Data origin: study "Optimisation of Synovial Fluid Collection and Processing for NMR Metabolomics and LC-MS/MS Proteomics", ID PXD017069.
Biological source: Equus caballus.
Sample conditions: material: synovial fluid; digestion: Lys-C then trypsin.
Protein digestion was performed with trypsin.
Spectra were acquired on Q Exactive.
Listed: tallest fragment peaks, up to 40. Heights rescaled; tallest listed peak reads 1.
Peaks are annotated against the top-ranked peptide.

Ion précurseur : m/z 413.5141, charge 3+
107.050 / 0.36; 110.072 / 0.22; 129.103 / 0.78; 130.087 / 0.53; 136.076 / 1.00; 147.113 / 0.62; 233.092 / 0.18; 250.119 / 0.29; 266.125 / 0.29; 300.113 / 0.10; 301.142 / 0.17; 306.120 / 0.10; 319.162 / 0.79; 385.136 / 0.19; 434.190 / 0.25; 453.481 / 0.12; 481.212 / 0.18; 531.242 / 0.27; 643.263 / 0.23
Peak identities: 147.11 -> y1; 319.16 -> y3; 434.19 -> y4; 531.24 -> y5; 266.13 -> y5++; 481.21 -> y8++; 129.10 -> y1-H2O; 130.09 -> y1-NH3; 250.12 -> a2; 385.14 -> int(PDGD); 136.08 -> imm. Y
Peptide: NYC[Carbamidomethyl]RNPDGDK
Certainty: near certain, 99%
Bond coverage: 5 of 9; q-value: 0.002; Protein match: Plasminogen (PLG, A0A9L0SQ87); Protein positions: 491-500; Measured neutral mass: 1237.520 Da; Termini: one end was not made by the enzyme